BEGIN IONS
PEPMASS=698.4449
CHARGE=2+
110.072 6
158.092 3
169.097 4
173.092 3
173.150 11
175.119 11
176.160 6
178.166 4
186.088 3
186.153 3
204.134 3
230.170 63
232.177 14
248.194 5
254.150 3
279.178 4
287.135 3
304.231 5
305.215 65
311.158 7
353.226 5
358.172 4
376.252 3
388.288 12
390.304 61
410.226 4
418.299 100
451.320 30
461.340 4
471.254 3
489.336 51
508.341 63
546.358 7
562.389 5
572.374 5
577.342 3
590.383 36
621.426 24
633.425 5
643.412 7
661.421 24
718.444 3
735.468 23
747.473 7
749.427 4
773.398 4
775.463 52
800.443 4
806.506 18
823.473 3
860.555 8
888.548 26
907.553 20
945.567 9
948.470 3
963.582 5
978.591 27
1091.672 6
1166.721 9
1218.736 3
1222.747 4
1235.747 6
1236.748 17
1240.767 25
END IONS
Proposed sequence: (tmtpro)-IATANLGK(tmtpro) - almost certain
Chemical formula: C50[13C]14H112N12[15N]4O17
Error: +0.7 ppm
Share of listed intensity explained: 71%
Bond coverage: 7 of 7
Protein match: Transmembrane protein 214 (TMEM214, Q6NUQ4)
Protein's organism: Homo sapiens
Residues whose order the peaks leave open: none
Assignments:
mz,ion
158.092,internal AN-CO
173.092,internal AT
186.088,internal AN
287.135,internal TAN
305.215,whole tag
358.172,internal ATAN
390.304,a1
418.299,b1
451.320,y1
461.340,a2
489.336,b2
508.341,y2
562.389,a3
572.374,b3-H2O
590.383,b3
621.426,y3
633.425,a4
643.412,b4-H2O
661.421,b4
718.444,y4-NH3
735.468,y4
747.473,a5
775.463,b5
806.506,y5
860.555,a6
888.548,b6
907.553,y6
945.567,b7
978.591,y7

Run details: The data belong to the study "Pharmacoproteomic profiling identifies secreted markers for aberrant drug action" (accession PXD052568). The material is from Homo sapiens. Recorded for this sample: strain: HepaRG. Proteins were cut into peptides with trypsin.